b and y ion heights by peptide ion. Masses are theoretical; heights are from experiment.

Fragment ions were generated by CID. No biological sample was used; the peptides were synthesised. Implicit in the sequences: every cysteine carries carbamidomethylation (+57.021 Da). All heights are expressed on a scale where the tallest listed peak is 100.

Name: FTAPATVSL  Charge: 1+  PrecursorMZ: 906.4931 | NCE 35
```text
• 587.340 — 100 <y(6)>
• 688.366 — 74 <b(7)>
• 658.377 — 29 <y(7)>
• 775.398 — 13 <b(8)>
• 589.298 — 10 <b(6)>
• 488.250 — 7 <b(5)>
• 419.250 — 4 <y(4)>
```

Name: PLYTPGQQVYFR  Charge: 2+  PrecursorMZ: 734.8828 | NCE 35
```text
• 994.510 — 100 <y(8)>
• 1095.558 — 31 <y(9)>
• 322.187 — 26 <y(2)>
• 1258.621 — 19 <y(10)>
• 475.255 — 18 <b(4)>
• 497.759 — 13 <y(8)(2+)>
• 374.207 — 11 <b(3)>
• 712.378 — 11 <y(5)>
• 485.251 — 7 <y(3)>
• 629.329 — 6 <b(6)>
• 548.283 — 5 <y(9)(2+)>
• 897.458 — 5 <y(7)>
• 984.515 — 4 <b(9)>
• 211.144 — 3 <b(2)>
• 584.319 — 3 <y(4)>
• 686.356 — 3 <y(11)(2+)>
• 572.308 — 2 <b(5)>
• 1147.578 — 2 <b(10)>
• 1294.647 — 2 <b(11)>
• 757.388 — 1 <b(7)>
• 885.446 — 1 <b(8)>
• 1371.706 — 1 <y(11)>
```

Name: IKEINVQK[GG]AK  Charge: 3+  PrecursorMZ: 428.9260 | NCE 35
```text
• 460.288 — 100 <y(3)>
• 588.346 — 82 <y(4)>
• 344.211 — 47 <y(5)(2+)>
• 586.343 — 42 <y(9)(2+)>
• 349.216 — 39 <b(6)(2+)>
• 522.296 — 33 <y(8)(2+)>
• 534.314 — 29 <b(8)(2+)>
• 413.245 — 28 <b(7)(2+)>
• 598.356 — 25 <b(5)>
• 218.150 — 24 <y(2)>
• 401.233 — 20 <y(6)(2+)>
• 697.424 — 16 <b(6)>
• 294.677 — 14 <y(4)(2+)>
• 299.682 — 13 <b(5)(2+)>
• 484.313 — 13 <b(4)>
• 569.833 — 11 <b(9)(2+)>
• 687.415 — 11 <y(5)>
• 242.186 — 9 <b(2)>
• 371.229 — 7 <b(3)>
• 457.775 — 7 <y(7)(2+)>
• 147.113 — 6 <y(1)>
• 186.118 — 4 <b(3)(2+)>
• 825.483 — 4 <b(7)>
• 230.648 — 3 <y(3)(2+)>
• 242.660 — 2 <b(4)(2+)>
• 801.458 — 1 <y(6)>
```

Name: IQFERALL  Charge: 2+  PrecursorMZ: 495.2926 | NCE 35
```text
• 748.435 — 100 <y(6)>
• 429.745 — 72 <b(7)(2+)>
• 242.150 — 36 <b(2)>
• 858.483 — 16 <b(7)>
• 373.203 — 15 <b(6)(2+)>
• 745.399 — 14 <b(6)>
• 438.751 — 12 <y(7)(2+)>
• 472.324 — 12 <y(4)>
• 601.367 — 10 <y(5)>
• 389.218 — 6 <b(3)>
• 245.186 — 3 <y(2)>
• 674.362 — 3 <b(5)>
• 876.494 — 3 <y(7)>
• 374.721 — 2 <y(6)(2+)>
• 518.261 — 2 <b(4)>
• 316.223 — 1 <y(3)>
```

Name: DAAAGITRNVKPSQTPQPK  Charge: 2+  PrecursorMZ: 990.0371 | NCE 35
```text
• 1097.606 — 100 <b(11)>
• 882.468 — 85 <y(8)>
• 932.524 — 65 <y(18)(2+)>
• 868.458 — 29 <b(17)(2+)>
• 969.511 — 29 <b(10)>
• 469.277 — 21 <y(4)>
• 1510.797 — 18 <b(15)>
• 1409.750 — 13 <b(14)>
• 916.984 — 12 <b(18)(2+)>
• 1010.563 — 10 <y(9)>
• 756.400 — 8 <b(8)>
• 570.325 — 7 <y(5)>
• 861.487 — 6 <y(16)(2+)>
• 870.443 — 6 <b(9)>
• 785.415 — 5 <y(7)>
• 897.005 — 5 <y(17)(2+)>
• 755.902 — 4 <b(15)(2+)>
• 825.968 — 4 <y(15)(2+)>
• 1109.631 — 4 <y(10)>
• 1223.674 — 4 <y(11)>
• 1735.909 — 4 <b(17)>
• 804.429 — 3 <b(16)(2+)>
• 1379.775 — 3 <y(12)>
• 386.167 — 2 <b(5)>
• 499.251 — 2 <b(6)>
• 690.391 — 2 <y(12)(2+)>
• 698.383 — 2 <y(6)>
• 740.915 — 2 <y(13)(2+)>
• 1194.659 — 2 <b(12)>
• 1480.823 — 2 <y(13)>
• 600.299 — 1 <b(7)>
• 705.378 — 1 <b(14)(2+)>
• 1281.691 — 1 <b(13)>
```

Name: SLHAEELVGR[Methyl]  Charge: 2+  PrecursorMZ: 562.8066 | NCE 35
```text
• 462.749 — 100 <y(8)(2+)>
• 787.431 — 33 <y(7)>
• 716.394 — 20 <y(6)>
• 338.182 — 13 <b(3)>
• 587.351 — 8 <y(5)>
• 409.219 — 7 <b(4)>
• 458.309 — 5 <y(4)>
• 538.262 — 5 <b(5)>
• 345.224 — 4 <y(3)>
• 879.457 — 4 <b(8)>
• 924.490 — 4 <y(8)>
• 246.156 — 3 <y(2)>
• 667.305 — 3 <b(6)>
• 780.389 — 3 <b(7)>
• 519.291 — 2 <y(9)(2+)>
• 936.479 — 1 <b(9)>
```

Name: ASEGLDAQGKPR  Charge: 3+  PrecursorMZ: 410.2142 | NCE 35
```text
• 535.783 — 100 <y(10)(2+)>
• 471.262 — 64 <y(9)(2+)>
• 579.299 — 18 <y(11)(2+)>
• 386.209 — 10 <y(7)(2+)>
• 159.076 — 8 <b(2)>
• 442.751 — 8 <y(8)(2+)>
• 328.696 — 7 <y(6)(2+)>
• 345.140 — 3 <b(4)>
• 288.119 — 2 <b(3)>
• 458.225 — 1 <b(5)>
```

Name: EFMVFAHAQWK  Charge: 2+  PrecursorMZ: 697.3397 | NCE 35
```text
• 887.452 — 100 <y(7)>
• 740.384 — 45 <y(6)>
• 669.347 — 39 <y(5)>
• 559.284 — 33 <y(9)(2+)>
• 986.521 — 29 <y(8)>
• 532.288 — 24 <y(4)>
• 408.159 — 18 <b(3)>
• 632.818 — 16 <y(10)(2+)>
• 277.118 — 14 <b(2)>
• 1061.487 — 14 <b(9)>
• 1117.561 — 14 <y(9)>
• 862.392 — 13 <b(7)>
• 461.251 — 12 <y(3)>
• 444.230 — 11 <y(7)(2+)>
• 1247.567 — 11 <b(10)>
• 333.192 — 10 <y(2)>
• 933.429 — 10 <b(8)>
• 493.764 — 9 <y(8)(2+)>
• 507.227 — 7 <b(4)>
• 654.296 — 6 <b(5)>
• 725.333 — 5 <b(6)>
• 624.287 — 2 <b(10)(2+)>
```

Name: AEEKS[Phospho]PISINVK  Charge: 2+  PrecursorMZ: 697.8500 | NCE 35
```text
• 770.477 — 100 <y(7)>
• 560.340 — 60 <y(5)>
• 662.331 — 36 <y(11)(2+)>
• 597.810 — 35 <y(10)(2+)>
• 937.475 — 35 <y(8)>
• 625.223 — 32 <b(5)>
• 458.225 — 26 <b(4)>
• 360.224 — 24 <y(3)>
• 473.308 — 24 <y(4)>
• 835.360 — 19 <b(7)>
• 533.289 — 18 <y(9)(2+)>
• 673.424 — 18 <y(6)>
• 330.130 — 12 <b(3)>
• 1248.587 — 12 <b(11)>
• 246.181 — 9 <y(2)>
• 469.241 — 8 <y(8)(2+)>
• 1065.570 — 8 <y(9)>
• 1035.476 — 7 <b(9)>
• 1149.519 — 7 <b(10)>
• 361.641 — 6 <b(6)(2+)>
• 922.392 — 6 <b(8)>
• 201.087 — 5 <b(2)>
• 518.242 — 5 <b(9)(2+)>
• 722.276 — 3 <b(6)>
• 337.216 — 2 <y(6)(2+)>
• 575.263 — 2 <b(10)(2+)>
• 1194.613 — 1 <y(10)>
```